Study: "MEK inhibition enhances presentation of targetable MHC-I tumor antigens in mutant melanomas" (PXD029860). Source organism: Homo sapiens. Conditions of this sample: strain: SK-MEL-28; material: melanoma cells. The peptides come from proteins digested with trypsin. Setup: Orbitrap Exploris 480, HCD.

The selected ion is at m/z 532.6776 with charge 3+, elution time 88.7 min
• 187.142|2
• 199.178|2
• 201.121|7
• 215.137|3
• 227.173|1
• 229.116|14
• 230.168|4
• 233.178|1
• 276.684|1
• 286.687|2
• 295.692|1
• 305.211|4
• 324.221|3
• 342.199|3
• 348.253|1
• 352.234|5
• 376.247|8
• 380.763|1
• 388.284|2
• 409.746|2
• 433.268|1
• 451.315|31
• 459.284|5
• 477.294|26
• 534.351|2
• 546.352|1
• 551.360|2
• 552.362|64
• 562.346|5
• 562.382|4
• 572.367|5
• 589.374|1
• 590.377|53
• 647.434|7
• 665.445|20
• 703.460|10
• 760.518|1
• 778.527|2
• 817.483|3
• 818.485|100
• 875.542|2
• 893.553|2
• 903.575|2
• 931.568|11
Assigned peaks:
818.485: b5
552.362: y2
590.377: b3
451.315: y1
477.294: b2
665.445: y3
229.116: int ID
931.568: b6
703.460: b4
376.247: b1
201.121: int ID-CO
647.434: y3-H2O
572.367: b3-H2O
459.284: b2-H2O
562.382: a3
305.211: intact tag
342.199: int IID
215.137: int TI
324.221: y3-H2O(2+)
893.553: y5
187.142: int TI-CO
199.178: int II-CO
551.360: y7-H2O(2+)
534.351: y2-H2O
778.527: y4
875.542: y5-H2O
903.575: a6
760.518: y4-H2O
276.684: y2(2+)
380.763: y4-H2O(2+)
227.173: int II
348.253: a1
Leading candidate: [+304.2071]-ATIIDILTK[+304.2071], confident
PTMs: a TMTpro tag on the N-terminus and a TMTpro tag on K9 | Formula: C61[13C]14H132N12[15N]4O20 | Calculated mass: 1595.0155 Da | Error: -2.8 ppm | Share of listed intensity explained: 93% | Backbone bonds with an ion: 8 of 8 | Species: Homo sapiens | Peptide ends: one end was not made by the enzyme